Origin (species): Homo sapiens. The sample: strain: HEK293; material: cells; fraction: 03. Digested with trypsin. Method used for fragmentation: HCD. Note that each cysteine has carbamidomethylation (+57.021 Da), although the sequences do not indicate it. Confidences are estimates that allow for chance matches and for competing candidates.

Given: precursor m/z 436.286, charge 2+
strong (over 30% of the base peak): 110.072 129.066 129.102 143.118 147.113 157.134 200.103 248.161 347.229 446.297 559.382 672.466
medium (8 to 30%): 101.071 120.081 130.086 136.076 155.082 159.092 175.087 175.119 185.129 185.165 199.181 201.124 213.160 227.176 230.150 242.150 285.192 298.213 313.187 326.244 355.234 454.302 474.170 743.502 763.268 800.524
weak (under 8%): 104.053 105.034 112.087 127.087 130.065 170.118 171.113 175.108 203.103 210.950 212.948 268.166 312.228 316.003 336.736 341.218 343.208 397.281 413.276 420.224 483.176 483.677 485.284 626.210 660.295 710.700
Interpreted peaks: a2 101.071, b2 129.066, y1-H2O 129.102, y1-NH3 130.086, y1 147.113, int(AI-CO) 157.134, int(AI) 185.129, int(LV-CO) 185.165, int(IL-CO) 199.181, b3 200.103, int(VT) 201.124, int(LV) 213.160, int(IL) 227.176, y2-H2O 230.150, int(GAI) 242.150, y2 248.161, a4 285.192, int(AIL) 298.213, int(LVV) 312.228, b4 313.187, int(ILV) 326.244, y6²⁺ 336.736, y3 347.229, int(GAIL) 355.234, int(AILV) 397.281, int(LVVT) 413.276, y4 446.297, y5 559.382, y6 672.466, y7 743.502, y8 800.524
Top hit: AGAILVVTK
Estimated confidence: 0.99
Competing matches: nothing close
Elemental formula: C40H74N10O11
Theoretical neutral mass: 870.5539 Da
Share of listed intensity explained: 66%
Backbone bonds with an ion: 8 of 8
Source protein: Vacuolar fusion protein MON1 homolog B (MON1B, Q7L1V2)
Protein positions: 499-507
Organism: Homo sapiens
Order not fixed by the main ion series: none